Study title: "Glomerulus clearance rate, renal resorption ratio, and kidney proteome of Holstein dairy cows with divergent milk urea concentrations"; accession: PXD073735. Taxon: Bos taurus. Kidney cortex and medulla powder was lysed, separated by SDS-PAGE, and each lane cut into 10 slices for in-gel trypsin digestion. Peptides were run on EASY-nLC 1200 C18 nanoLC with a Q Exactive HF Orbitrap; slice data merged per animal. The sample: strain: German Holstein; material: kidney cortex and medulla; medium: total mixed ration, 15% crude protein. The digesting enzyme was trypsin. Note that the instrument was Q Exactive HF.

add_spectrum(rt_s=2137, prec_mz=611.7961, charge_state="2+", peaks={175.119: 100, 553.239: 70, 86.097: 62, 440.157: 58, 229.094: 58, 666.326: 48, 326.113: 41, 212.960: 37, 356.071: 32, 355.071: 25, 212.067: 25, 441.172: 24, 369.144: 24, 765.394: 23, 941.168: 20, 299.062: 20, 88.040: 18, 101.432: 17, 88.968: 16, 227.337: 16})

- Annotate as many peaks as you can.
  - 175.119: y1 +R
- 326.113: y2 +C(+47.98)
- 440.157: y3 +N
- 553.239: y4 +I
- 666.326: y5 +L
- 765.394: y6 +V
- 229.094: b2 +NN
- 212.067: b2-NH3
- 441.172: b4-NH3
- 86.097: imm(L/I)

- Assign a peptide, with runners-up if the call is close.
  {"NNTQVLINC(+47.98)R": "90%"}